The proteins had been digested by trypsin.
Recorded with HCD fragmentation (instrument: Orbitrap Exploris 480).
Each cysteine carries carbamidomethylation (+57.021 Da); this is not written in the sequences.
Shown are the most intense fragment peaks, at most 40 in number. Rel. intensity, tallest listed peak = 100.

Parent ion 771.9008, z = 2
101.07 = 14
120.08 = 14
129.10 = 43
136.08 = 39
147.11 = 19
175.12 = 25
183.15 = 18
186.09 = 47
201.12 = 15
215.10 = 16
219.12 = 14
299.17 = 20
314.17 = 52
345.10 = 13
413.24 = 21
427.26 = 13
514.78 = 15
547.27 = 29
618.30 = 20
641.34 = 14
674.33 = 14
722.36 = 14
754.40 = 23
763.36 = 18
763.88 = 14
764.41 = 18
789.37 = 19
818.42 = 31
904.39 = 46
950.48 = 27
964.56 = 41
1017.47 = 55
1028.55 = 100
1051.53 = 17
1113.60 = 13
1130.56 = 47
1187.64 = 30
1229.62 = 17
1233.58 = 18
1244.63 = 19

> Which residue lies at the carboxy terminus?
Arginine, R.

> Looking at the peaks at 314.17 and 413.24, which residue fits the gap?
Gap of 99.07 observed, consistent with residue mass 99.07 for valine (V).

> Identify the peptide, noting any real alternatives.
VDVVLLDDAYQHR
Chance of being right: 99%

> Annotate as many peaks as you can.
y1+ 175.12 | y5+ 674.33 | y6+ 789.37 | y7+ 904.39 | y8+ 1017.47 | y9+ 1130.56 | y10+ 1229.62 | y12++ 722.36 | b2+ 215.10 | b3+ 314.17 | b4+ 413.24 | int(DVVL) 427.26 | imm(Q) 101.07 | imm(Y) 136.08
Likely interfering peptide: DNDFTWKDFQAR [z=2] - b3+ 345.10 | y6+ 764.41 | y7+ 950.48 | y8+ 1051.53